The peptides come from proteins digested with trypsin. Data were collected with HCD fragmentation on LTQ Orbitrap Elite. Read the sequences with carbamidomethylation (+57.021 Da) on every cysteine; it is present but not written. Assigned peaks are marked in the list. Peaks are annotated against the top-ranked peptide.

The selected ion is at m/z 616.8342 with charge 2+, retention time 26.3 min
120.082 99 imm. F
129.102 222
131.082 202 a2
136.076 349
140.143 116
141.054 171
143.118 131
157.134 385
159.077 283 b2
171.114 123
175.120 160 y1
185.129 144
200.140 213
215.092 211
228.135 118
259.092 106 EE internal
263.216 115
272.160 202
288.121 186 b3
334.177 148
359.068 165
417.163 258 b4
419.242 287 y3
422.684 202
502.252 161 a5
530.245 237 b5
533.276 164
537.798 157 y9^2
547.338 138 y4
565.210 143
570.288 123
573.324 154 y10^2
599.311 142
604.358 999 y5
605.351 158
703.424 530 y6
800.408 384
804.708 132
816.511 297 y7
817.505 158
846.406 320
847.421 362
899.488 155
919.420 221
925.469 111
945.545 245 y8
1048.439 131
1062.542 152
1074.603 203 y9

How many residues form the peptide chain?
It contains 11 residues.

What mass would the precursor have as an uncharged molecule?
The value is 1231.654 Da, the product of (m/z − 1.00728) and 2.

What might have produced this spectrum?
* SAEELVGKPFR - 99%